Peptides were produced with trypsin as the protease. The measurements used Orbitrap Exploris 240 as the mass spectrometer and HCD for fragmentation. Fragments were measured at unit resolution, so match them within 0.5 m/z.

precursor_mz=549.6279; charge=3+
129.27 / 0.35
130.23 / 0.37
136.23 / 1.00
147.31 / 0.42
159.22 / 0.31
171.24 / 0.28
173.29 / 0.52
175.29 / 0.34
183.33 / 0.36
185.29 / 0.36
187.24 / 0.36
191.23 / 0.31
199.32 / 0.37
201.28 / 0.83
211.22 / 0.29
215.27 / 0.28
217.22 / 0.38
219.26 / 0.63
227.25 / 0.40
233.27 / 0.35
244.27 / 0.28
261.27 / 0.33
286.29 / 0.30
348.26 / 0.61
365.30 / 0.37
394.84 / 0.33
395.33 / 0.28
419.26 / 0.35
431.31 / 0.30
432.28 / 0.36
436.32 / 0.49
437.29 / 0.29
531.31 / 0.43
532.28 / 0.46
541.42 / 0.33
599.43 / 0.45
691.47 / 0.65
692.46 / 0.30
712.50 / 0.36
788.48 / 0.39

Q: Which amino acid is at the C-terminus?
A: K, lysine.

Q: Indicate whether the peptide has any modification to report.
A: No modification to report.

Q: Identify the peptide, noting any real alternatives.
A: NLHAYLFPPYGNIK
Probability: 0.99

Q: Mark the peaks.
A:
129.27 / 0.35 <n/a>
130.23 / 0.37 <n/a>
136.23 / 1.00 <Y immonium>
147.31 / 0.42 <y1>
159.22 / 0.31 <n/a>
171.24 / 0.28 <n/a>
173.29 / 0.52 <n/a>
175.29 / 0.34 <n/a>
183.33 / 0.36 <b3(2+)>
185.29 / 0.36 <n/a>
187.24 / 0.36 <n/a>
191.23 / 0.31 <n/a>
199.32 / 0.37 <n/a>
201.28 / 0.83 <n/a>
211.22 / 0.29 <b2-17>
215.27 / 0.28 <n/a>
217.22 / 0.38 <n/a>
219.26 / 0.63 <n/a>
227.25 / 0.40 <n/a>
233.27 / 0.35 <n/a>
244.27 / 0.28 <n/a>
261.27 / 0.33 <n/a>
286.29 / 0.30 <n/a>
348.26 / 0.61 <n/a>
365.30 / 0.37 <b3>
394.84 / 0.33 <y7(2+)>
395.33 / 0.28 <n/a>
419.26 / 0.35 <n/a>
431.31 / 0.30 <y4>
432.28 / 0.36 <n/a>
436.32 / 0.49 <b4>
437.29 / 0.29 <n/a>
531.31 / 0.43 <n/a>
532.28 / 0.46 <n/a>
541.42 / 0.33 <n/a>
599.43 / 0.45 <b5>
691.47 / 0.65 <y6>
692.46 / 0.30 <y6 M+1>
712.50 / 0.36 <b6>
788.48 / 0.39 <y7>

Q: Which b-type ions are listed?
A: b3, b4, b5 and b6.

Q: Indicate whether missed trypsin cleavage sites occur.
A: No site was missed.

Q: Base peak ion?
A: Peak m/z 136.23 -> Y immonium: the immonium ion of tyrosine.